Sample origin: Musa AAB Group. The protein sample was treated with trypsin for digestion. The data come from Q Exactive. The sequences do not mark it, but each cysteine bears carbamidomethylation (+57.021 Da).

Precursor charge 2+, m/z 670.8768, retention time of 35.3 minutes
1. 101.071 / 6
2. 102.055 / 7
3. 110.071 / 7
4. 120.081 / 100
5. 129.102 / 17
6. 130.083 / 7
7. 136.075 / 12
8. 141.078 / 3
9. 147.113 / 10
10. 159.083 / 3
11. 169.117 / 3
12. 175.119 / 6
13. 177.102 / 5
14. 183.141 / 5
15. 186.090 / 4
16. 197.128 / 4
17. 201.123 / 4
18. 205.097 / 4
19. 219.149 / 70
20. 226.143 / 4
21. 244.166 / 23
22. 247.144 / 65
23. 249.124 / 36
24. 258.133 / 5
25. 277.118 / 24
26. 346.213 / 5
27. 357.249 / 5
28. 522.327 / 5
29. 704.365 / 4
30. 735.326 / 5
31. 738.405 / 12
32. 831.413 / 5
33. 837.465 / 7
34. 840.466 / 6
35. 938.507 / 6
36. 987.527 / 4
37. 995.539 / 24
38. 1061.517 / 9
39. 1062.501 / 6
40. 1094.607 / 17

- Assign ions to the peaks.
  102.055 (immonium E) | 120.081 (immonium F) | 129.102 (y_1-H2O) | 136.075 (immonium Y) | 147.113 (y_1) | 201.123 (int(TV)) | 219.149 (a_2) | 247.144 (b_2) | 346.213 (b_3) | 522.327 (y_4) | 738.405 (y_6) | 837.465 (y_7) | 995.539 (y_9) | 1094.607 (y_10)

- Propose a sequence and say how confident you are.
  1. VFVGTVSEYLVK - 0.99

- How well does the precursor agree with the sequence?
  Error in ppm: +0.2 (calculated m/z 670.8767).

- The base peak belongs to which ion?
  The peak at m/z 120.081 belongs to immonium F, i.e. the immonium ion of phenylalanine.

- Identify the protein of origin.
  (wild Malaysian banana) hypothetical protein (GSMUA_349810.1, A0A804HWE8, Musa acuminata), residues 149 to 160; the same sequence is also encoded elsewhere (other genes: 1).

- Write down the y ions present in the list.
  y1, y4, y6, y7, y9 and y10.